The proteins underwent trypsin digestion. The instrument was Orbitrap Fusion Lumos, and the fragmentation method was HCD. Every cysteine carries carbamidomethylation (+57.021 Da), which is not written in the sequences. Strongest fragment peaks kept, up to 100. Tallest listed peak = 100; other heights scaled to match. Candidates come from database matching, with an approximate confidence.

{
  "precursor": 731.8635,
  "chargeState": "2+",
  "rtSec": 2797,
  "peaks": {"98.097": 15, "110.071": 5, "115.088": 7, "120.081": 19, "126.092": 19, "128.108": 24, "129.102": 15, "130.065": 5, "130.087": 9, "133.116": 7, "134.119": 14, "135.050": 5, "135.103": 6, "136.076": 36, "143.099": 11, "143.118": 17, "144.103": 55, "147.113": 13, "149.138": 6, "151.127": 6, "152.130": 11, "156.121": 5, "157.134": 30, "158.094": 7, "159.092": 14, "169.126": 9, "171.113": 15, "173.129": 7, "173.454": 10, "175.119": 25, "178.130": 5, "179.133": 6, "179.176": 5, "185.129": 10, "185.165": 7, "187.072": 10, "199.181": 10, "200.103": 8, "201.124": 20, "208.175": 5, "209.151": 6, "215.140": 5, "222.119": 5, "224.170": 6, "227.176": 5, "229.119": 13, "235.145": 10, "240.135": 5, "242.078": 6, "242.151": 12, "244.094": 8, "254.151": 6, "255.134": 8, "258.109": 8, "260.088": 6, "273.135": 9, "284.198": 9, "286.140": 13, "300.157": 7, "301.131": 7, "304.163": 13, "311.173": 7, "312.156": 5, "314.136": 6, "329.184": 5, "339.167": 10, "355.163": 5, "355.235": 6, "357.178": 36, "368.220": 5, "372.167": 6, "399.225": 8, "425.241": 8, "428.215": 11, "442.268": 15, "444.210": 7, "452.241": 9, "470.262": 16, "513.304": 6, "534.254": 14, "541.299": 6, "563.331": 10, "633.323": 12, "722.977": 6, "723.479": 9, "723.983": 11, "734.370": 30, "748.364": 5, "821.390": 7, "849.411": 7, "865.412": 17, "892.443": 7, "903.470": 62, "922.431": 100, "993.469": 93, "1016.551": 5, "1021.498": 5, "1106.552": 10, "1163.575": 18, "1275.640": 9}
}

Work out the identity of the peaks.
y1+ 175.119 | y2+ 304.163 | y4+ 534.254 | y5+ 633.323 | y6+ 734.370 | y7+ 865.412 | y8+ 922.431 | y9+ 993.469 | y10+ 1106.552 | y11+ 1163.575 | b2+ 187.072 | b3+ 300.157 | b4+ 357.178 | b5+ 470.262 | b6+ 541.299 | y1-NH3+ 158.094 | b4-H2O+ 339.167 | a4+ 329.184 | a5+ 442.268 | a6+ 513.304 | GLA internal 242.151 | IGL internal 284.198 | DIG internal 286.140 | IGLA internal 355.235 | DIGL internal 399.225

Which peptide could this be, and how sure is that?
* ADIGLAGMTVTEER	firm, 99%

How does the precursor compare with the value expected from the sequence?
From the calculated m/z, 731.8639, an error of -0.6 ppm follows.

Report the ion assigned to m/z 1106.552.
Identity of m/z 1106.552: y10+ - the last 10 residues (LAGMTVTEER), charge 1+.

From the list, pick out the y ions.
y1, y2, y4, y5, y6, y7, y8, y9, y10 and y11.

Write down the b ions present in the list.
b2, b3, b4, b5 and b6.